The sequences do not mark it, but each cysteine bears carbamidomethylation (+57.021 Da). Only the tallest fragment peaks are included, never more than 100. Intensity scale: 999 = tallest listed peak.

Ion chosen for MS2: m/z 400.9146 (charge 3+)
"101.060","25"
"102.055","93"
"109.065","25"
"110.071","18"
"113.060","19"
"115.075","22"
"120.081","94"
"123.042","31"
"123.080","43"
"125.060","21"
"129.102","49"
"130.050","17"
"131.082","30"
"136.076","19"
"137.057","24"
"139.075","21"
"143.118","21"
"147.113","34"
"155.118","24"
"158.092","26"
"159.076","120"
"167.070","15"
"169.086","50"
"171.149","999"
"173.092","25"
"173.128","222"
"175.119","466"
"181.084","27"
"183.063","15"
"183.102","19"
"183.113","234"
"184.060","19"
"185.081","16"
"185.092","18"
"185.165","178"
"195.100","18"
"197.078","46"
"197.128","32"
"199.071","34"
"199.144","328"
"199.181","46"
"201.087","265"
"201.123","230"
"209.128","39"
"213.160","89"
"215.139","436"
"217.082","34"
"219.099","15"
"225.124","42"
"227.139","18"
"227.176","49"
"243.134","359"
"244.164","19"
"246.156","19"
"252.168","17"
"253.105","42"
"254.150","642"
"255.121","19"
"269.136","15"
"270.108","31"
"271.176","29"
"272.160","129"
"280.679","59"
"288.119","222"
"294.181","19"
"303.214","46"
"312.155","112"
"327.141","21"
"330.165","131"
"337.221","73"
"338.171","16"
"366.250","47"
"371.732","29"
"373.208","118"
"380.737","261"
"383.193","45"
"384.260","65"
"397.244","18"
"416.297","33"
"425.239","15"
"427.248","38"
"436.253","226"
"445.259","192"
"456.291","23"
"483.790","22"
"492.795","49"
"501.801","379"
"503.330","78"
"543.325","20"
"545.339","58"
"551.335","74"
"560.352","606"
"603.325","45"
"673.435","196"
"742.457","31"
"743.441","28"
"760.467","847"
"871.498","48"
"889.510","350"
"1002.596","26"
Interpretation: VVLESLGSIKR
Estimated probability: 99%
Precursor mass error: -1.5 ppm
Explained intensity: 71%
Cleavages seen: 10 of 10
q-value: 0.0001
Measured neutral mass: 1199.722 Da
Peak annotations: 175.119 y1, 303.214 y2, 416.297 y3, 503.330 y4, 252.168 y4++, 560.352 y5, 280.679 y5++, 673.435 y6, 337.221 y6++, 760.467 y7, 380.737 y7++, 889.510 y8, 445.259 y8++, 1002.596 y9, 501.801 y9++, 551.335 y10++, 199.144 b2, 158.092 y1-NH3, 543.325 y5-NH3, 742.457 y7-H2O, 743.441 y7-NH3, 371.732 y7-H2O++, 871.498 y8-H2O, 436.253 y8-H2O++, 492.795 y9-H2O++, 171.149 a2, 173.128 internal SL-CO, 183.113 internal SL-H2O, 185.165 internal VL-CO, 199.071 internal ES-H2O, 201.123 internal SL, 213.160 internal VL, 215.139 internal LE-CO, 217.082 internal ES, 225.124 internal LE-H2O, 243.134 internal LE, 312.155 internal LES-H2O, 330.165 internal LES, 102.055 E immonium

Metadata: The digesting enzyme was trypsin. Precursors were fragmented using HCD; instrument: Orbitrap Exploris 480.